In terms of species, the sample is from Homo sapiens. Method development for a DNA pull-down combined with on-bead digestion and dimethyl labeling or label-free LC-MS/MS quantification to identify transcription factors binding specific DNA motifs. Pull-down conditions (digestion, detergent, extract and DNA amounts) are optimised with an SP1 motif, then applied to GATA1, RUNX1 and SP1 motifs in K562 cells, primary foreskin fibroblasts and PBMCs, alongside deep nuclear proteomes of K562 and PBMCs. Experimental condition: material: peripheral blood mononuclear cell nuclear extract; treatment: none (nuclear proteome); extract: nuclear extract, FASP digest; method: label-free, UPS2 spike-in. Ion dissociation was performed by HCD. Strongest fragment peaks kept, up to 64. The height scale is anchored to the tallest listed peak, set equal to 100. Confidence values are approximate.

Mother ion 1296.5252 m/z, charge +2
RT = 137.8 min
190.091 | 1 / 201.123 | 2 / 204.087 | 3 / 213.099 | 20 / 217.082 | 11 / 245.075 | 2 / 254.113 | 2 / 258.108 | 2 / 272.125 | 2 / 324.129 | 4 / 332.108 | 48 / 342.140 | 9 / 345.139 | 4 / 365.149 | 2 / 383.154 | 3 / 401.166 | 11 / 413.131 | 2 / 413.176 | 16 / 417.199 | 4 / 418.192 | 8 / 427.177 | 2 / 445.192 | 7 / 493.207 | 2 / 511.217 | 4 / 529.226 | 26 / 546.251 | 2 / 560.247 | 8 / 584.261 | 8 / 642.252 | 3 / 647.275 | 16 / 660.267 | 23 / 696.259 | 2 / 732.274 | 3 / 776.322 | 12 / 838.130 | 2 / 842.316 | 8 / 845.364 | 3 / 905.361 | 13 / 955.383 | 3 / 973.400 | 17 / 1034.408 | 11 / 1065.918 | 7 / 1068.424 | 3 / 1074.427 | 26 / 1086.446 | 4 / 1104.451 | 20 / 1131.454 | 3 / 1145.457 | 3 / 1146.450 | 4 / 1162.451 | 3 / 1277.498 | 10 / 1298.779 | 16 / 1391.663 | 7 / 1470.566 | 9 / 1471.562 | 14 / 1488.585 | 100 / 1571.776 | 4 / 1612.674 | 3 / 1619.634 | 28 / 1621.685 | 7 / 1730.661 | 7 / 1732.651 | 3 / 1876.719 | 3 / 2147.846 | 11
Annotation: y2 +GH = 213.099 | y3 +E = 342.140 | y4 +A = 413.176 | y5 +F = 560.247 | y6 +S = 647.275 | y7 +E = 776.322 | y8 +E = 905.361 | y9 +E = 1034.408 | y10 +Q = 1162.451 | y11 +D = 1277.498 | y12++ +N = 696.259 | y13 +P = 1488.585 | y14 +M = 1619.634 | y16 +EQ = 1876.719 | y19 +PSS = 2147.846 | y19++ = 1074.427 | b2 +SE = 217.082 | b3 +D = 332.108 | b4 +L = 445.192 | b8 = 845.364 | b9 +Q = 973.400 | b10 +M = 1104.451 | y3-H2O = 324.129 | y10-NH3 = 1145.457 | y13-H2O = 1470.566 | y13-NH3 = 1471.562 | y15-NH3 = 1730.661 | y19-NH3++ = 1065.918 | b4-H2O = 427.177 | b9-H2O = 955.383 | b10-H2O = 1086.446 | a4 = 417.199 | int. ED = 245.075 | int. PSS-H2O = 254.113 | int. EQ = 258.108 | int. PSS = 272.125 | int. SEQ = 345.139 | int. PSSE = 401.166 | int. PSSEQ = 529.226 | int. PSSEQM = 660.267
Match: SEDLPSSEQMPNDQEEESFAEGH
Estimated confidence: very high
Next best: -
Calculated mass: 2591.0242 Da
Error: +4.5 ppm
Bond coverage: 18 of 22
Taxon: Homo sapiens
Residues the ladder does not order: S1-E2, P5-S7, G22-H23